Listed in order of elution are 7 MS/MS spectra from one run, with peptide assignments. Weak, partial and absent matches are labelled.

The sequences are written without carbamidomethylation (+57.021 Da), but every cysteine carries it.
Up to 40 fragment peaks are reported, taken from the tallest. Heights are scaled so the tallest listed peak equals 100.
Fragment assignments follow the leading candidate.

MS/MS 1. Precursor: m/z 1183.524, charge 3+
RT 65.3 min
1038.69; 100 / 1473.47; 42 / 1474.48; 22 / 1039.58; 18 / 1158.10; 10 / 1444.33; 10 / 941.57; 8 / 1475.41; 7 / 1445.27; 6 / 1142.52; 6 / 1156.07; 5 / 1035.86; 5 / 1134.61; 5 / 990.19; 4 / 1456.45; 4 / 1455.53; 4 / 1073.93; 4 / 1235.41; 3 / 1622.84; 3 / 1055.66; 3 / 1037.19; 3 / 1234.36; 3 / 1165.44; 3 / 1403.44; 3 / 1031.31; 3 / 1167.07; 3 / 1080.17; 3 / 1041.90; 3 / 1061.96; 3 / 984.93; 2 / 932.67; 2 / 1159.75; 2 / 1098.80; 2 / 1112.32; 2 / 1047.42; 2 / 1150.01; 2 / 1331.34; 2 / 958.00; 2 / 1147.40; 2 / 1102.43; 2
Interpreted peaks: 941.57 y18^2 | 990.19 y19^2 +P | 1038.69 y20^2 +P | 1158.10 y23^2 +PAA | 1234.36 b11 | 1473.47 b14 +PAA | 1622.84 b31^2 | 1455.53 b14-H2O | 1474.48 b14 M+1
Best hit: SAAHDDDDDYEPAAPPPPPAGEDDEPINVVFTGK (60%)

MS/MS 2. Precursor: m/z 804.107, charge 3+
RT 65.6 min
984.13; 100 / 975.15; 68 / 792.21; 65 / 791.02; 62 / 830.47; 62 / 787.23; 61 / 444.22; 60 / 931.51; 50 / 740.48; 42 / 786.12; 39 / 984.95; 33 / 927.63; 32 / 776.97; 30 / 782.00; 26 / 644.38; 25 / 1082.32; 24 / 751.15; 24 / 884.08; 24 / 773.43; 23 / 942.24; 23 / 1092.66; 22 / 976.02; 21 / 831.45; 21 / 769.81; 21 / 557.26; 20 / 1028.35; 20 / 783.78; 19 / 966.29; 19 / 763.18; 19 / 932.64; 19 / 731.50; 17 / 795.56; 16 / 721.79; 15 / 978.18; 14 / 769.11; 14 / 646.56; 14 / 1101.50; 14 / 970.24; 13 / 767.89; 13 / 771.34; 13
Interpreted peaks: 444.22 y4 | 557.26 y5 +L | 644.38 y6 +S | 773.43 y7 +E | 830.47 y8 +G | 931.51 y9 +T | 1101.50 y11 +GL | 942.24 y18^2 | 1028.35 y20^2 +GD | 1092.66 y21^2 +E | 740.48 b14^2 | 791.02 b15^2 +T | 884.08 b17^2 +GE | 927.63 b18^2 +S | 984.13 b19^2 +L | 1082.32 b21^2 +PV | 646.56 b12-H2O^2 | 731.50 b14-H2O^2 | 782.00 b15-H2O^2 | 975.15 b19-H2O^2 | 831.45 y8 M+1 | 932.64 y9 M+1
Best hit: LLEGDPLKIDQSGLTGESLPVTK (95%)
PTMs: none
Bond coverage: 11 of 22
Order not fixed by the main ion series: G4-D5, P6-S12, G13-L14, P20-V21, T22-K23

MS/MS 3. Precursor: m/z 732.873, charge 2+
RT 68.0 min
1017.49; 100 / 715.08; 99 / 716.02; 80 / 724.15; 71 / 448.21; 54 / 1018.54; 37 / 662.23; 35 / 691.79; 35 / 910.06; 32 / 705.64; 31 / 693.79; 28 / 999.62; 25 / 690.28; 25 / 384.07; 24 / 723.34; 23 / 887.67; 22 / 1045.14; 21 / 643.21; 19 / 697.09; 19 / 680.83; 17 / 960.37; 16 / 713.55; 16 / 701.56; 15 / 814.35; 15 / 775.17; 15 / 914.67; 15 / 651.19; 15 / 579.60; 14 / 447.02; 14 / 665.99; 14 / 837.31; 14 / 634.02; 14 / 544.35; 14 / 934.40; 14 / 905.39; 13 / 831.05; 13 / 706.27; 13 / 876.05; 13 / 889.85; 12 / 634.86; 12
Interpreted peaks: 448.21 y4 | 1018.54 y10 | 690.28 b7 | 1017.49 b10 +TLI | 724.15 prec-H2O^2
Best hit: FGLEGGETLIPGM(+15.99)K (60%)

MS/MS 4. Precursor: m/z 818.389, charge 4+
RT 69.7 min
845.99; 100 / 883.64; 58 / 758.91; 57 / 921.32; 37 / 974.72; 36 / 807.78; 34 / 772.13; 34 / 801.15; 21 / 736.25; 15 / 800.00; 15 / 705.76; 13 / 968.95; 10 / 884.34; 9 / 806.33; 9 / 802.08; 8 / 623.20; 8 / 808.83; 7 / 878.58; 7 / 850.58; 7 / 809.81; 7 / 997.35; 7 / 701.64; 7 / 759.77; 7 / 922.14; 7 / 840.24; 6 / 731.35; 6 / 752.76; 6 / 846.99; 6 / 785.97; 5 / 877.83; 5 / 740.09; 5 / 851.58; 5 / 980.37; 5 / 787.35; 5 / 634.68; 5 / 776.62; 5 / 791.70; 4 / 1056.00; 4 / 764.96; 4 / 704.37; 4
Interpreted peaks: 758.91 y23^3 | 807.78 y24^3 +F | 845.99 y25^3 +N | 883.64 y26^3 +L | 921.32 y27^3 +L | 974.72 y28^3 +C | 623.20 b5 | 736.25 b6 +L | 997.35 b8 +NF | 968.95 b17^2 | 980.37 b8-NH3
Best hit: DAYCLLNFGDSITTDHISPAGSIHPDSPAAK (90%)
PTMs: only the fixed ones
Bond coverage: 7 of 30
Order not fixed by the main ion series: D1-Y3, G9-I17, S18-K31

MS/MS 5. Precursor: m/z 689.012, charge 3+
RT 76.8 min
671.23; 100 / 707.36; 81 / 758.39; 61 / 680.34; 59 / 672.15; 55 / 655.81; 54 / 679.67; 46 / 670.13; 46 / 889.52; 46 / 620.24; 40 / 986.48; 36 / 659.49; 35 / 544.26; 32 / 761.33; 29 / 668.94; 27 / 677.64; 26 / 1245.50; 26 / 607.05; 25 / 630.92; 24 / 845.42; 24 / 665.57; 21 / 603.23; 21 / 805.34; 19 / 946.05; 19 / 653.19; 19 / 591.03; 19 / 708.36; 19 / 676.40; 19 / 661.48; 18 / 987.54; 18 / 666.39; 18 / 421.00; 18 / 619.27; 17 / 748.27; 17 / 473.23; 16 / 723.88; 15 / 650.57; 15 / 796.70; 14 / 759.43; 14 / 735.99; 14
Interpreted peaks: 473.23 y4 | 544.26 y5 +A | 707.36 y6 +Y | 630.92 y11^2 | 659.49 y12^2 +G | 723.88 y13^2 +E | 619.27 b5 | 748.27 b6 +E | 1245.50 b11 | 679.67 b12^2 +I | 761.33 b13^2 +Y | 889.52 b16^2 +ANA | 946.05 b17^2 +I | 796.70 b14^2 or y14-H2O^2 | 805.34 b7 or y14^2 | 708.36 y6 M+1
Best hit: VENLYEGPLDDIYANAIR (90%)
PTMs: none
Bond coverage: 9 of 17
Order not fixed by the main ion series: V1-Y5, P8-D11, N15-A16

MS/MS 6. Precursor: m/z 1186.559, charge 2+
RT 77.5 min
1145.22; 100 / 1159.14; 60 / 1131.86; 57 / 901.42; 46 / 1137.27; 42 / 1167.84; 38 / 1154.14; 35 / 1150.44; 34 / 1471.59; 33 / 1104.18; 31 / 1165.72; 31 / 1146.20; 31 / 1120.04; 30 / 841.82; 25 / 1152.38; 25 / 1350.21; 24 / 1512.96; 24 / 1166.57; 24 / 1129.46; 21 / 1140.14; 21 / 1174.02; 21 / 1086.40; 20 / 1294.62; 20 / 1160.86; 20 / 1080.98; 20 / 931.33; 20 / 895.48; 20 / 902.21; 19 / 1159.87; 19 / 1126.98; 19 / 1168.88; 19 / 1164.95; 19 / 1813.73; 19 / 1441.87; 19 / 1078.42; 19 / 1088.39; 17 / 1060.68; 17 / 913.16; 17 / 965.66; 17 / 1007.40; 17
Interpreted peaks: 901.42 y9 | 1131.86 y11 +MV | 1294.62 y12 +Y | 1441.87 y13 +F | 1512.96 y14 +A | 931.33 b8 | 1078.42 b9 +F | 1471.59 b12 +YMV | 1813.73 b16 | 913.16 b8-H2O
Best hit: YDDISEHAFYMVGGIDEVIAK (90%)
PTMs: none
Bond coverage: 6 of 20
Order not fixed by the main ion series: Y1-H7, M11-V12, G13-D16, E17-K21

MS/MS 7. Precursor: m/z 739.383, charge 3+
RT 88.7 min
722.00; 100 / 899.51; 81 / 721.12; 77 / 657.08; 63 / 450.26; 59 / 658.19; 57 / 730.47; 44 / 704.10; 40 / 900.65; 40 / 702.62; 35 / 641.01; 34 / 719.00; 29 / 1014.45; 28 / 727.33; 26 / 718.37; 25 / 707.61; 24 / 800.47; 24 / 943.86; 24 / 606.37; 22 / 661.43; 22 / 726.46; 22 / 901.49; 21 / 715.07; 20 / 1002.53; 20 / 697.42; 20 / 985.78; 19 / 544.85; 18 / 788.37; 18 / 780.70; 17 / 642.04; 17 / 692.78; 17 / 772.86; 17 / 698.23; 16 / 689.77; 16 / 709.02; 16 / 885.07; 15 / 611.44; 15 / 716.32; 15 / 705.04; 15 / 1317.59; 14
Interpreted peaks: 899.51 y9 | 450.26 y9^2 | 1014.45 y10 +D | 715.07 y14^2 | 780.70 y15^2 +M | 657.08 b6 | 788.37 b7 +M | 1002.53 b9 +IT | 1317.59 b12 +SLD | 943.86 b18^2 | 885.07 b17-H2O^2 | 727.33 b14-H2O^2 or y7-H2O | 900.65 y9 M+1
Best hit: LDELGEMITSLDPGDSIVIAK (90%)
PTMs: none
Bond coverage: 6 of 20
Order not fixed by the main ion series: L1-E6, I8-T9, S10-L11, P13-V18, I19-K21

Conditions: Only two runs are present: one labelled as a control and one labelled 'PDSSalt', probably a salt treatment or a different sample type. The digesting enzyme was trypsin. The peptide ions were fragmented by CID. Fragments were measured at unit resolution, so match them within 0.5 m/z.